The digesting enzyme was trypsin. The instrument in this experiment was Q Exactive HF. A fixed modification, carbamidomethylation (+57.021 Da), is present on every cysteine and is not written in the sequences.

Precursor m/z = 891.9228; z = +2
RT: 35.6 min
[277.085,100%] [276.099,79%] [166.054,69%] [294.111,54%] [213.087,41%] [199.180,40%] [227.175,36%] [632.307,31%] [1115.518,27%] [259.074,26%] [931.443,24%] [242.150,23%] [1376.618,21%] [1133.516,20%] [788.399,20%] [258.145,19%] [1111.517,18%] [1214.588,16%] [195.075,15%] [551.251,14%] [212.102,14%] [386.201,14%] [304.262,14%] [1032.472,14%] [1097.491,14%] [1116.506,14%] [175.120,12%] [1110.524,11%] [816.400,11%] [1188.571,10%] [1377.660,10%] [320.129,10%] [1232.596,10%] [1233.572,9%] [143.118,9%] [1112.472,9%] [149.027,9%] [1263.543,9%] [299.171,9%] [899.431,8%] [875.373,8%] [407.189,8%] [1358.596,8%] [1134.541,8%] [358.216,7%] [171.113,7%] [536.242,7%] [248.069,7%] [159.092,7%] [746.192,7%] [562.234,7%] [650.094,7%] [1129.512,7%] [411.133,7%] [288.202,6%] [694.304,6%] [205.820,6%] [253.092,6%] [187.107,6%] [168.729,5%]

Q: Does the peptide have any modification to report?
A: Yes, it has oxidation on M16.

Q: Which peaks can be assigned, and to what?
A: 277.085 (y2-NH3+) | 276.099 (y2-H2O+) | 166.054 (y1+) | 294.111 (y2+) | 199.180 (a2+) | 227.175 (b2+) | 632.307 (y6-H2O+) | 1115.518 (b10-H2O+) | 931.443 (b8+) | 242.150 (internal LQ) | 1133.516 (b10+) | 258.145 (internal SGL) | 1214.588 (b11-H2O+) | 551.251 (y5+) | 386.201 (internal SGLQ) | 1032.472 (b9+) | 816.400 (b7+) | 1232.596 (b11+) | 143.118 (internal GL-CO) | 299.171 (internal GLQ) | 407.189 (y3+) | 358.216 (b3+) | 171.113 (internal GL) | 253.092 (internal HD) | 187.107 (internal VS)

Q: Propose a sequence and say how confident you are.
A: LIMYSAHDTTVSGLQM[Oxidation]
Confidence in the match: 0.99